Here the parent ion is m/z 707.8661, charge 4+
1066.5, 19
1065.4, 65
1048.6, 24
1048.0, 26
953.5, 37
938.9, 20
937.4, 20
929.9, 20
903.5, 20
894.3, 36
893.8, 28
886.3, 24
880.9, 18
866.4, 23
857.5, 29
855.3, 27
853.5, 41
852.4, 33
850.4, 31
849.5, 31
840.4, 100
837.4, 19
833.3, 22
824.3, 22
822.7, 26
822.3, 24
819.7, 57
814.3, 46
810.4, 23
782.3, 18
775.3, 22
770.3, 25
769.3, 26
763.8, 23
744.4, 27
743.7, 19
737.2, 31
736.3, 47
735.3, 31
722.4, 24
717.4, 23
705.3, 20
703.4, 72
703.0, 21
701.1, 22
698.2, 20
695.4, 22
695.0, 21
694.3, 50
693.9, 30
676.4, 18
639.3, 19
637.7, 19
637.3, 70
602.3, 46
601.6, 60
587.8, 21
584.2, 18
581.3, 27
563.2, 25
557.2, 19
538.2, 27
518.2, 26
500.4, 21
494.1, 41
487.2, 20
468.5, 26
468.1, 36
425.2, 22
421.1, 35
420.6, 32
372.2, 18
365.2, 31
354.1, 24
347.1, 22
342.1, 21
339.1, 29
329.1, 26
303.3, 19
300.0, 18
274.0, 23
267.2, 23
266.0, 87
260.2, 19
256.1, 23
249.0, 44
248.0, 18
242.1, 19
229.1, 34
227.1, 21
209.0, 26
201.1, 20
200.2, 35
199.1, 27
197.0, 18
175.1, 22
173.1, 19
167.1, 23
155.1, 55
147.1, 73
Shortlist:
1) HQVEIELSEHALTTDTAIHTDNLLK (confidence 99%)
Modifications: none
Monoisotopic mass: 2827.4352 Da
Mass error: +0.0 ppm
Matched intensity: 33%
Bonds covered: 18 of 24
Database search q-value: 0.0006
Specificity: one end was not made by the enzyme
Residues the ladder does not order: H1-Q2, I5-E6, S8-E9, T14-D15, T16-A17, N22-L23
Assigned peaks: 147.1 y1 | 249.0 b2-NH3 | 260.2 y2 | 266.0 b2 | 365.2 b3 | 425.2 b7^2 | 487.2 y4 | 494.1 b4 | 602.3 y5 | 637.3 b11^2 | 694.3 b12^2 | 703.4 y6 | 736.3 b6 | 744.4 b13^2 | 814.3 y15^2 | 840.4 y7 | 849.5 b7 | 852.4 b15^2 | 953.5 y8 | 1065.4 b9 | 1066.5 b9 iso1

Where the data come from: Cleaved with trypsin. Fragmentation method: HCD. Fragments were measured at unit resolution, so match them within 0.5 m/z.